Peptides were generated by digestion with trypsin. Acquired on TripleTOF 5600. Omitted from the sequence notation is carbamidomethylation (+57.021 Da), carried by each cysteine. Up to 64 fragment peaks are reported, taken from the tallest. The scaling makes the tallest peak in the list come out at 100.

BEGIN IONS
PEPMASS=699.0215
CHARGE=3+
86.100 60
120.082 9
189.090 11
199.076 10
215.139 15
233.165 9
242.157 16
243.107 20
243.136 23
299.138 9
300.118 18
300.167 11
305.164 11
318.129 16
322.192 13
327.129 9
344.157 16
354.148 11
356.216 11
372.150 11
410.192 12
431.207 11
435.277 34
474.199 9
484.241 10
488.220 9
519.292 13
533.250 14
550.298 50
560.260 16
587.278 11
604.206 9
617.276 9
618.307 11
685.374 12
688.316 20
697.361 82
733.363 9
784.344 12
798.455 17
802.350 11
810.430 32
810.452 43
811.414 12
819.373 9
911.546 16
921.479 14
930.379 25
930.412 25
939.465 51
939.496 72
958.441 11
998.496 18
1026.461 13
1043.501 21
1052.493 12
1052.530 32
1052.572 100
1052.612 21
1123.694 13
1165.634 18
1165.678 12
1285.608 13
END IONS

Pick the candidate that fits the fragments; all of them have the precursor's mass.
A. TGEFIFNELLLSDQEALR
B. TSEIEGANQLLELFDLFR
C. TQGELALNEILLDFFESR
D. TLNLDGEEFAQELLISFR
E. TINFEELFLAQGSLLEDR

B, sequence TSEIEGANQLLELFDLFR. Matches among the b and y ions: 0 for A, 18 for B, 0 for C, 2 for D and 2 for E.

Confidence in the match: 0.99
Interpreted peaks:
- 120.082: F immonium
- 189.090: b2
- 215.139: internal-EI-28
- 243.107: internal-NQ
- 243.136: internal-EI
- 300.118: b3-18
- 305.164: y2-17
- 318.129: b3
- 322.192: y2
- 356.216: internal-LLE
- 372.150: internal-EGAN
- 431.207: b4
- 435.277: y3
- 550.298: y4
- 560.260: b5
- 617.276: b6
- 688.316: b7
- 697.361: y5
- 784.344: b8-18
- 802.350: b8
- 810.452: y6
- 921.479: y7-18
- 930.412: b9
- 939.496: y7
- 1026.461: b10-17
- 1043.501: b10
- 1052.572: y8
- 1165.678: y9
- 1285.608: b12